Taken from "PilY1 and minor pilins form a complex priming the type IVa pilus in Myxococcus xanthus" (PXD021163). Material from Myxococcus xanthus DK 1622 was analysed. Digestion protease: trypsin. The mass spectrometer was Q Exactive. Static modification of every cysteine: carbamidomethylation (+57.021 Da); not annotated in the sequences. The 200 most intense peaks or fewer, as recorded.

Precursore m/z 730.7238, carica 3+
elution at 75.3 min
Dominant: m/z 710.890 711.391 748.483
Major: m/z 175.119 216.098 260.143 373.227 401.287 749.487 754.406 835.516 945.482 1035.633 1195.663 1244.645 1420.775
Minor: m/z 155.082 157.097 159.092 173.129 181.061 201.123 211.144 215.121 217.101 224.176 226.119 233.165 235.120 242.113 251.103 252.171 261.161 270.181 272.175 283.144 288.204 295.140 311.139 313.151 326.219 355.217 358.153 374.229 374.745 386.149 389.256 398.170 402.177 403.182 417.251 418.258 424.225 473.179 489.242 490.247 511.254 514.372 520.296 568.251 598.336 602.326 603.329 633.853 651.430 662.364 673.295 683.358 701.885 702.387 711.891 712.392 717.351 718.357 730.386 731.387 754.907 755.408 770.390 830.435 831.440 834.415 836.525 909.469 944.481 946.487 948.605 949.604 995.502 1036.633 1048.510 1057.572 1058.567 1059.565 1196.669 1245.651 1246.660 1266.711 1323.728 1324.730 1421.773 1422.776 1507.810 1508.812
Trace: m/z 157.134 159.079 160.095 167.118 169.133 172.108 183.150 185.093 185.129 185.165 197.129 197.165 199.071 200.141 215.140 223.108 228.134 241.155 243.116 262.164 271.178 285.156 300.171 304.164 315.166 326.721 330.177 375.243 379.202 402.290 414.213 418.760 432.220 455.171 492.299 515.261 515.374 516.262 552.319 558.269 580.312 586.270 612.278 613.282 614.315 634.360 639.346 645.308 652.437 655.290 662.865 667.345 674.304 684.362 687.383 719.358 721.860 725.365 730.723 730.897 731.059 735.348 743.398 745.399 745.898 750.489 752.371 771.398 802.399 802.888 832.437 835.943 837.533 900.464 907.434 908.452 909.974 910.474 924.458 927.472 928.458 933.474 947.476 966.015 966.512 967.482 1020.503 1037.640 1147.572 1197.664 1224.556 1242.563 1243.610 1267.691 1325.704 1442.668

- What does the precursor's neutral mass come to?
  2189.150 Da, found by subtracting 1.00728 from the m/z and multiplying the difference by 3.

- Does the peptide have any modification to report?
  No modifications to list.

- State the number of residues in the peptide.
  Length: 19 residues.

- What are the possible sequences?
  #1 MKLFYSPGACSLSPHIILR, probability 99%

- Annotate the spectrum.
  175.119 y1, 288.204 y2, 401.287 y3, 514.372 y4, 651.430 y5, 326.219 y5²⁺, 748.483 y6, 374.745 y6²⁺, 835.516 y7, 948.605 y8, 1035.633 y9, 1195.663 y10, 598.336 y10²⁺, 1266.711 y11, 633.853 y11²⁺, 1323.728 y12, 662.364 y12²⁺, 1420.775 y13, 710.890 y13²⁺, 1507.810 y14, 754.406 y14²⁺, 835.943 y15²⁺, 909.469 y16²⁺, 966.015 y17²⁺, 260.143 b2, 373.227 b3, 520.296 b4, 683.358 b5, 770.390 b6, 924.458 b8, 995.502 b9, 1242.563 b11, 271.178 y2-NH3, 701.885 y13-H2O²⁺, 745.399 y14-H2O²⁺, 900.464 y16-H2O²⁺, 355.217 b3-H2O, 907.434 b8-NH3, 1224.556 b11-H2O, 492.299 a4, 730.723 precursor³⁺, 155.082 internal-PG, 157.097 internal-SP-CO, 173.129 internal-SL-CO, 185.093 internal-SP, 201.123 internal-SL, 223.108 internal-YS-CO, 226.119 internal-PGA, 233.165 internal-LF-CO, 235.120 internal-PH, 242.113 internal-SPG, 251.103 internal-YS, 261.161 internal-LF, 283.144 internal-FY-CO, 311.139 internal-FY, 313.151 internal-SPGA, 386.149 internal-PGAC, 389.256 internal-KLF, 398.170 internal-FYS, 424.225 internal-LFY, 473.179 internal-PGACS, 511.254 internal-LFYS, 552.319 internal-KLFY, 586.270 internal-PGACSL, 262.164 internal-LF isotope, 326.721 y5²⁺ isotope, 374.229 b3 isotope, 375.243 y6²⁺ isotope, 402.290 y3 isotope, 515.374 y4 isotope, 634.360 y11²⁺ isotope, 652.437 y5 isotope, 662.865 y12²⁺ isotope, 684.362 b5 isotope, 702.387 y13-H2O²⁺ isotope, 711.391 y13²⁺ isotope, 711.891 y13²⁺ 2nd isotope, 712.392 y13²⁺ 3rd isotope, 731.059 precursor³⁺ isotope, 745.898 y14-H2O²⁺ isotope, 749.487 y6 isotope, 750.489 y6 2nd isotope, 754.907 y14²⁺ isotope, 755.408 y14²⁺ 2nd isotope, 771.398 b6 isotope, 836.525 y7 isotope, 837.533 y7 2nd isotope, 909.974 y16²⁺ isotope, 910.474 y16²⁺ 2nd isotope, 949.604 y8 isotope, 966.512 y17²⁺ isotope, 1036.633 y9 isotope, 1037.640 y9 2nd isotope, 1196.669 y10 isotope, 1197.664 y10 2nd isotope, 1324.730 y12 isotope, 1421.773 y13 isotope, 1422.776 y13 2nd isotope, 1508.812 y14 isotope